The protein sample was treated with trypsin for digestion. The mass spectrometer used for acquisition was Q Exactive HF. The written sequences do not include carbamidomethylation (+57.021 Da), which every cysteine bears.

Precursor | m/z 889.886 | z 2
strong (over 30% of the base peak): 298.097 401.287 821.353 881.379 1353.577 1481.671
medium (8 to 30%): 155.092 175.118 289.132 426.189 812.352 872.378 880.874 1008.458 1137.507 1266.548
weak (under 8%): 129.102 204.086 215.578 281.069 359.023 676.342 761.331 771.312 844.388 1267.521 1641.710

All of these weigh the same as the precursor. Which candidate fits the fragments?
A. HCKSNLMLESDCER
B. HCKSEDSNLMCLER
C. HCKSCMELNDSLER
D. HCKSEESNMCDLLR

D, sequence HCKSEESNMCDLLR.

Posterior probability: 99%
Peak identities:
* 175.12 = y1
* 289.13 = int(CK)
* 298.10 = b2
* 401.29 = y3
* 426.19 = b3
* 676.34 = y5
* 771.31 = b6
* 812.35 = y13-H2O^2+
* 821.35 = y13^2+
* 880.87 = parent-H2O^2+
* 881.38 = parent-NH3^2+
* 1008.46 = y8
* 1137.51 = y9
* 1266.55 = y10
* 1353.58 = y11
* 1481.67 = y12
* 1641.71 = y13